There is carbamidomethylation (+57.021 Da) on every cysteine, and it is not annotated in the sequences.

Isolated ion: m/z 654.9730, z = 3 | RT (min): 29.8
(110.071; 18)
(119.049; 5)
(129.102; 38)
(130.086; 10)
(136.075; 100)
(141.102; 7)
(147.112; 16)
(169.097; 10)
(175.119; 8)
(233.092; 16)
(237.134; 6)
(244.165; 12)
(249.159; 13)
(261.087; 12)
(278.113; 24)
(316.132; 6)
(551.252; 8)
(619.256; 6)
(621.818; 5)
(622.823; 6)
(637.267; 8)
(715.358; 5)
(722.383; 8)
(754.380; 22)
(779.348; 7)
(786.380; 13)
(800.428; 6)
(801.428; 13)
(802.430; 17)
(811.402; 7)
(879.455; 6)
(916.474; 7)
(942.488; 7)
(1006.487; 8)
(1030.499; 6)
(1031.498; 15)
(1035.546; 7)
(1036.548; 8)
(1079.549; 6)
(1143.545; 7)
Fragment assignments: {"110.071": "imm(H)", "129.102": "y1-18", "130.086": "y1-17", "136.075": "imm(Y)", "141.102": "internal PA-28", "147.112": "y1", "169.097": "internal PA", "261.087": "b2-17", "278.113": "b2", "316.132": "internal PAM[Oxidation]", "715.358": "y6-64", "754.380": "y13-64^2", "786.380": "y13^2", "942.488": "y8-64", "1006.487": "y8", "1079.549": "y9-64", "1143.545": "y9"}
Putative peptide: YNNPAM[Oxidation]LHNIDQEM[Oxidation]LK - high
Modifications: oxidation on M6 and oxidation on M14; Explained intensity: 61%; Bonds covered: 5 of 15; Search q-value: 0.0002; Protein match: COP9 signalosome complex subunit 3 (COPS3, Q9UNS2); Neutral mass: 1961.897 Da; Residues the ladder does not order: Y1-N2, P4-L7, N9-L15

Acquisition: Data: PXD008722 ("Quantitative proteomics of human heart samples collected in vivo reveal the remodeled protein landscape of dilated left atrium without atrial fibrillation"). Taxon: Homo sapiens. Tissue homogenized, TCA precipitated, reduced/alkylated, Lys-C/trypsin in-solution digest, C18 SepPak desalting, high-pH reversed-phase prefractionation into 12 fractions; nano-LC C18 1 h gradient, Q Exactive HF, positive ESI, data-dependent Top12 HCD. Conditions of this sample: material: right atrium biopsy; clinical group: mitral valve regurgitation; fraction: 3. Cleaved with trypsin. The method of fragmentation was HCD.